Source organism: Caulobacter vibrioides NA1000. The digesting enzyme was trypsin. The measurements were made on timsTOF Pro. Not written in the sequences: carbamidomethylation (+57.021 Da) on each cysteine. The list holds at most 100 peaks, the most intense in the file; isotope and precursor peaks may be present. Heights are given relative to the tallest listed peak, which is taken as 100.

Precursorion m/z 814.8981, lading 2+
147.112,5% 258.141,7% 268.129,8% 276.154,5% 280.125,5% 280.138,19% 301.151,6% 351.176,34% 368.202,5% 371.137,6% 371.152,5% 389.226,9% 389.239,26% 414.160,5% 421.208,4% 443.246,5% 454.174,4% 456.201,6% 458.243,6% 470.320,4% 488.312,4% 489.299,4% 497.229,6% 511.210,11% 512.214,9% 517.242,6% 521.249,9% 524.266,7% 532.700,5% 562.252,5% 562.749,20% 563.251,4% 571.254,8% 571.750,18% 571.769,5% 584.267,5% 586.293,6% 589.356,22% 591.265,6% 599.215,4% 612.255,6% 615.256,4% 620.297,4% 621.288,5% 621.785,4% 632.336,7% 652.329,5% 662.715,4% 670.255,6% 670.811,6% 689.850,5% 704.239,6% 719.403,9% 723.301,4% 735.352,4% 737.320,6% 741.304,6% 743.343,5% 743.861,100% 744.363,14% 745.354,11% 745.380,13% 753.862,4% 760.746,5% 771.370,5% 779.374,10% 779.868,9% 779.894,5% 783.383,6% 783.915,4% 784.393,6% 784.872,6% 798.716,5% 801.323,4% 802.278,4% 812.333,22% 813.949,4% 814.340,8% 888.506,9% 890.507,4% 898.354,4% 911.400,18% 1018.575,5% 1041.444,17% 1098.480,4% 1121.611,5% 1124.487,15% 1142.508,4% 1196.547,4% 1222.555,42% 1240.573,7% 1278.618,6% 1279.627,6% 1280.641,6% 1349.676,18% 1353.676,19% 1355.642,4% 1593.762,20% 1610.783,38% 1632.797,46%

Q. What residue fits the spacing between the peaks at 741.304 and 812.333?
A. Observed difference: 71.029. Matching residue: alanine (A). Residue mass: 71.037.

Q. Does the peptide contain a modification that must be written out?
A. Negative.

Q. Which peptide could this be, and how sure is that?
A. AAHACTEAVETVIEK
Assignment confidence: very high, 99%
Alternative assignments: n/a

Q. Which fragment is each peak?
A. 147.112 y1, 258.141 y2-H2O, 276.154 y2, 280.138 b3, 351.176 b4, 371.152 b7 2+, 389.239 y3, 443.246 int. ETVI, 456.201 b9 2+, 488.312 y4, 511.210 b5, 562.252 b11-H2O 2+, 571.254 b11 2+, 589.356 y5, 612.255 b6, 723.301 b7-H2O, 735.352 y13-NH3 2+, 741.304 b7, 743.861 y13 2+, 744.363 y13 2+ M+1, 779.374 y14 2+, 812.333 b8, 888.506 y8, 911.400 b9, 1222.555 b12-H2O, 1240.573 b12, 1278.618 y11, 1279.627 y11 M+1, 1280.641 y11 M+2, 1349.676 y12

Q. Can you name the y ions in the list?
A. y1, y2, y3, y4, y5, y8, y11, y12, y13 and y14.

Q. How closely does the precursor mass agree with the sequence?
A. The m/z should be 814.9011 in theory, so the error is -3.6 ppm.

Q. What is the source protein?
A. 3-demethoxyubiquinol 3-hydroxylase (coq7, A0A0H3C8N7), residues 106 to 120.

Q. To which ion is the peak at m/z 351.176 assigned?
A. m/z 351.176 = b4; the first 4 residues (AAHA), charge 1+.